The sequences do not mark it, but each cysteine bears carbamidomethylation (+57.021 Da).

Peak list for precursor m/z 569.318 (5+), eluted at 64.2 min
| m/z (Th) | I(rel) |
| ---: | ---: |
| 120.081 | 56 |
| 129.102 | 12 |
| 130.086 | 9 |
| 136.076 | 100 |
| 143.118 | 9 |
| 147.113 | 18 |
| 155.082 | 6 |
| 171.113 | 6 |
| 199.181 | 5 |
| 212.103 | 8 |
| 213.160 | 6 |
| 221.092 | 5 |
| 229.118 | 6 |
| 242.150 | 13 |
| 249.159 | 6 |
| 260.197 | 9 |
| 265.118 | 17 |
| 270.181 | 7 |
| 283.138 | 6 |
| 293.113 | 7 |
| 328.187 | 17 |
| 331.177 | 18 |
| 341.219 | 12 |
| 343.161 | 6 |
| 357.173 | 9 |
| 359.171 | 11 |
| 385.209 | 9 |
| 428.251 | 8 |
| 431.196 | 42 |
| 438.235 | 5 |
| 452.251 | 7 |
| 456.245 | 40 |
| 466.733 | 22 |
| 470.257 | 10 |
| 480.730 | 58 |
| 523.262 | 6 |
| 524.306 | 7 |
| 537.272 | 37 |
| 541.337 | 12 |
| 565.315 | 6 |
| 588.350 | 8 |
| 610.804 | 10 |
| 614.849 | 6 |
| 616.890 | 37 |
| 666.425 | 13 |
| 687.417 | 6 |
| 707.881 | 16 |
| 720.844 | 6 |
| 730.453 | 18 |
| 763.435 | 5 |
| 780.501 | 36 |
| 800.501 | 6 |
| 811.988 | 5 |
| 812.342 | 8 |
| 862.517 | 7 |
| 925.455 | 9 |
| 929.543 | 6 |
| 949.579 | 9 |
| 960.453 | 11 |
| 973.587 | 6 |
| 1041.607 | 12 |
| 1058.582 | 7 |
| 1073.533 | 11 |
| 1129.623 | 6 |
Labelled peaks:
| m/z | ion |
|---|---|
| 147.113 | y1 |
| 260.197 | y2 |
| 949.579 | y8 |
| 616.890 | y11 2+ |
| 666.425 | y12 2+ |
| 730.453 | y14 2+ |
| 811.988 | y15 2+ |
| 431.196 | b8 2+ |
| 960.453 | b9 |
| 480.730 | b9 2+ |
| 1073.533 | b10 |
| 537.272 | b10 2+ |
| 610.804 | b11 2+ |
| 720.844 | b13 2+ |
| 129.102 | y1-H2O |
| 130.086 | y1-NH3 |
| 143.118 | int. AV-CO |
| 171.113 | int. AV |
| 213.160 | int. VI |
| 221.092 | int. YG |
| 270.181 | int. GVI |
| 328.187 | int. DVL |
| 341.219 | int. AVGI |
| 120.081 | immonium F |
| 136.076 | immonium Y |
Candidate: HGVIHSDDVLFYGAVGILPRPEPLIK
Match confidence: good, 90%
Close rivals: none in contention
Modified residues: none; Molecular formula: C133H208N34O35; Calculated monoisotopic mass: 2841.5541 Da; Bonds covered: 11 of 25; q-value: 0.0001; Measured neutral mass: 2841.554 Da; Order taken from the database: H1-D8, G16-L18, P19-L24

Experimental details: Sample details: organism: Metallosphaera javensis; material: whole cells; treatment: none (host monoculture). Proteolytic enzyme: trypsin. Peptides were fragmented with HCD and the spectra were recorded on Orbitrap Exploris 480.